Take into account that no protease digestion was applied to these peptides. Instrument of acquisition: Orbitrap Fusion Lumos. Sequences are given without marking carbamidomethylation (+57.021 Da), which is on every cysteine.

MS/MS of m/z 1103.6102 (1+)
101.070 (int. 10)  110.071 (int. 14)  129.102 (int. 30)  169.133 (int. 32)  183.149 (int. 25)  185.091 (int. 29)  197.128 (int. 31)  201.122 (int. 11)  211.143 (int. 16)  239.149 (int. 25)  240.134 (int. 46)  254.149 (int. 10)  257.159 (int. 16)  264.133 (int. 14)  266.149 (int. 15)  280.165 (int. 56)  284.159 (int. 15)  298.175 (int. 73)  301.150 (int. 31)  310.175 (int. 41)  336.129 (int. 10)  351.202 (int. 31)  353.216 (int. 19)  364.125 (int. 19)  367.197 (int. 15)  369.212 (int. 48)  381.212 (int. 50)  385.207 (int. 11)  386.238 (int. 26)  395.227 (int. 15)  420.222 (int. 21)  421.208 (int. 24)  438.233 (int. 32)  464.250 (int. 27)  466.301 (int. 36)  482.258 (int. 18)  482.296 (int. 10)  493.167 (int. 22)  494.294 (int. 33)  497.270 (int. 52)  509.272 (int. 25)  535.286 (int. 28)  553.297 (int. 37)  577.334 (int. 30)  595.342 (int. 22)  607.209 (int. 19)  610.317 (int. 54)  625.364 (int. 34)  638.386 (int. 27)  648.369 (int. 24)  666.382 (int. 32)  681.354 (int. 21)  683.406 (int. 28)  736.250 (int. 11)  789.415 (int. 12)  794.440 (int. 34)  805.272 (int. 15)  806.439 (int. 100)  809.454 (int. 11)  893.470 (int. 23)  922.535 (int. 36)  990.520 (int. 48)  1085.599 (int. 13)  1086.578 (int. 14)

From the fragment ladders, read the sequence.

Taking the precursor at m/z 1103.6102 with its charge of 1+, we get a neutral mass of 1102.603 Da.

The y series is read from the C-terminus and starts from water plus a proton (19.018):
y2 310.175: +291.157 = possibly K + Y (order not shown)
y3 438.233: +128.058 = Q
y4 509.272: +71.039 = A
y5 610.317: +101.045 = T
y7 806.439: +196.122 = possibly P + V (order not shown)
y8 893.470: +87.031 = S
y9 990.520: +97.050 = P
How far from the last y ion to MH+? 113.09 = L/I

b series, N-terminal end first, starting from the mass of a proton (1.007):
b2 211.143: +210.136 = possibly L/I + P (order not shown)
b3 298.175: +87.032 = S
b4 395.227: +97.052 = P
b5 494.294: +99.067 = V
b6 595.342: +101.048 = T
b7 666.382: +71.040 = A
b8 794.440: +128.058 = Q
b9 922.535: +128.095 = K
The whole peptide (MH+ - H2O) lies 163.06 above the last b ion, matching Y

LPSPVTAQKY, calculated mass 1102.602 Da, is the peptide that was matched. The steps do not tell L from I, so the letters chosen there are not shown by the ladders.

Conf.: 99%
Marked peaks: 101.070 imm. Q, 183.149 a2, 211.143 b2, 266.149 internal-SPV-H2O, 284.159 internal-SPV, 298.175 b3, 301.150 internal-TAQ, 310.175 y2, 369.212 internal-PVTA, 381.212 internal-PSPV, 385.207 internal-SPVT, 395.227 b4, 420.222 y3-H2O, 438.233 y3, 466.301 a5, 482.258 internal-PSPVT, 494.294 b5, 497.270 internal-PVTAQ, 509.272 y4, 553.297 internal-PSPVTA, 577.334 b6-H2O, 595.342 b6, 610.317 y5, 625.364 internal-PVTAQK, 638.386 a7, 648.369 b7-H2O, 666.382 b7, 789.415 y7-NH3, 794.440 b8, 806.439 y7, 893.470 y8, 922.535 b9, 990.520 y9, 1085.599 precursor-H2O, 1086.578 precursor-NH3